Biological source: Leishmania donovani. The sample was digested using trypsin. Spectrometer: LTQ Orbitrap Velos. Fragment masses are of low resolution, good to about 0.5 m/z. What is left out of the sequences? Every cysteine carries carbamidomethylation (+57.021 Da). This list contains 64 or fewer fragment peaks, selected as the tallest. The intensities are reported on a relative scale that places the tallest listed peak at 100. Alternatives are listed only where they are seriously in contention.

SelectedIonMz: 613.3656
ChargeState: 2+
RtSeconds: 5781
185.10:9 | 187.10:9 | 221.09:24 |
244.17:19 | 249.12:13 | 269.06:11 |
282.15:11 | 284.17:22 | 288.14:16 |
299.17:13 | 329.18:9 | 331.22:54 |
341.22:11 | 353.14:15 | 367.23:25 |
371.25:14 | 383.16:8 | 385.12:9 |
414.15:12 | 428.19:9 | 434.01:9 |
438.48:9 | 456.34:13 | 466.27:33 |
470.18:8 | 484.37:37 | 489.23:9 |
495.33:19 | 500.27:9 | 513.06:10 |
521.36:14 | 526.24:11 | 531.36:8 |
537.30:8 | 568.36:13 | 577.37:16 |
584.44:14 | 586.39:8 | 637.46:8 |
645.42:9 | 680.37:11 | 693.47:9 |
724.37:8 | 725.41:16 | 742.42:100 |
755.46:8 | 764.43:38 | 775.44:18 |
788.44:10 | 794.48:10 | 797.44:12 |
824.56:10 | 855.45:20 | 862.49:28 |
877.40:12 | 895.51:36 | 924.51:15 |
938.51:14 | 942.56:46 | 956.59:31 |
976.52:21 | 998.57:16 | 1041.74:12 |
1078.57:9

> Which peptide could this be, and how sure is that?
ALVSLQPSVSPK, 0.95

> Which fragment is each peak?
244.17 [y2] | 331.22 [y3] | 742.42 [y7] | 855.45 [y8] | 942.56 [y9] | 1041.74 [y10] | 521.36 [y10^2] | 185.10 [b2] | 284.17 [b3] | 371.25 [b4] | 484.37 [b5] | 895.51 [b9] | 500.27 [y5-NH3] | 724.37 [y7-H2O] | 725.41 [y7-NH3] | 924.51 [y9-H2O] | 353.14 [b4-H2O] | 466.27 [b5-H2O] | 456.34 [a5]

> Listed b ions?
b2, b3, b4, b5 and b9.